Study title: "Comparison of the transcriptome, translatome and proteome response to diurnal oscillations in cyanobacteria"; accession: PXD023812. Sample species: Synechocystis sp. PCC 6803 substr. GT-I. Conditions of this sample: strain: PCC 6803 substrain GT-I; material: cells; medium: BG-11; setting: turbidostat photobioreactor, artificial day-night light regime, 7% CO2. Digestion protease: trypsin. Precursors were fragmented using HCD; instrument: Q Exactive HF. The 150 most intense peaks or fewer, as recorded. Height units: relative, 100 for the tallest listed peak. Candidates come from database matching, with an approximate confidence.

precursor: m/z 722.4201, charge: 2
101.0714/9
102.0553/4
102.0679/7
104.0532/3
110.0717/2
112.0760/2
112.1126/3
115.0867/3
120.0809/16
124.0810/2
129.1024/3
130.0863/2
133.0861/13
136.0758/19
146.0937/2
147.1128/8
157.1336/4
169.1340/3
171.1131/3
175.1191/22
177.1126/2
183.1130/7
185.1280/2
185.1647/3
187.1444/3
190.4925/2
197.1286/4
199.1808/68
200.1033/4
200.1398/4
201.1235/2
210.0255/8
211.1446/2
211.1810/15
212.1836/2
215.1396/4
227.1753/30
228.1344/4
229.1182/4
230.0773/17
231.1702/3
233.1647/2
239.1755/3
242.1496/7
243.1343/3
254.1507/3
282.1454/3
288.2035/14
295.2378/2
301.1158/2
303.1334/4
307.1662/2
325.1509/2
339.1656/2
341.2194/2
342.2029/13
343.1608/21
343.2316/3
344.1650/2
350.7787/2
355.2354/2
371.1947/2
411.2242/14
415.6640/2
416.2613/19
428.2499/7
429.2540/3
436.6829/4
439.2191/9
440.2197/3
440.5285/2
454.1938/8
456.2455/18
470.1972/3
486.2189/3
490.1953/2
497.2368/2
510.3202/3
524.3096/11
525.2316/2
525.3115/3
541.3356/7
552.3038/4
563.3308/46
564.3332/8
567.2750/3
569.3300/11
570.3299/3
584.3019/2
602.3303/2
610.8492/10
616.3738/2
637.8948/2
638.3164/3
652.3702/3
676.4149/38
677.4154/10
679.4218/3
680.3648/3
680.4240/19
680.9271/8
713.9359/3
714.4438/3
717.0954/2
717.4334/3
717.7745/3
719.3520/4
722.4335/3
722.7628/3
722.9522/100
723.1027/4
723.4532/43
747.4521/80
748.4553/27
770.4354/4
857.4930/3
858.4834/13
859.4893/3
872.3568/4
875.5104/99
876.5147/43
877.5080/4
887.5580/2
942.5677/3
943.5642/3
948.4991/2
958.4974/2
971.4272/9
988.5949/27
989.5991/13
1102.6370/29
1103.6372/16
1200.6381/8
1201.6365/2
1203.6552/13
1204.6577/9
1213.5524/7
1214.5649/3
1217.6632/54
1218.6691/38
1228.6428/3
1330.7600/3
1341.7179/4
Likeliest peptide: LLDNLQALFQLR (confident, 99%)
PTMs: none | Calculated mass: 1442.8245 Da | Error: +0.8 ppm | Explained intensity: 62% | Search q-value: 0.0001 | From protein: Circadian input-output histidine kinase CikA (sll1228, P74015) | Residues: 241-252 | Neutral mass: 1442.826 Da | Residues the ladder does not order: none
Fragment matches: 101.0714 Imm-Q, 120.0809 Imm-F, 157.1336 int. AL-CO, 175.1191 y1, 185.1280 int. AL, 199.1808 a2, 200.1033 int. QA, 200.1398 int. NL-CO, 201.1235 int. LD-CO, 227.1753 b2, 228.1344 int. NL, 229.1182 int. LD, 230.0773 int. DN, 242.1496 int. LQ, 288.2035 y2, 342.2029 b3, 343.1608 int. LDN, 344.1650 int. LDN M+1, 416.2613 y3, 428.2499 a4, 429.2540 a4 M+1, 439.2191 b4-NH3, 440.2197 b4-NH3 M+1, 456.2455 b4, 541.3356 a5, 552.3038 b5-NH3, 563.3308 y4, 564.3332 y4 M+1, 569.3300 b5, 570.3299 b5 M+1, 676.4149 y5, 677.4154 y5 M+1, 680.3648 b6-NH3, 747.4521 y6, 748.4553 y6 M+1, 858.4834 y7-NH3, 859.4893 y7-NH3 M+1, 875.5104 y7, 876.5147 y7 M+1, 988.5949 y8, 989.5991 y8 M+1, 1102.6370 y9, 1103.6372 y9 M+1, 1200.6381 y10-NH3, 1201.6365 y10-NH3 M+1, 1217.6632 y10, 1218.6691 y10 M+1, 1330.7600 y11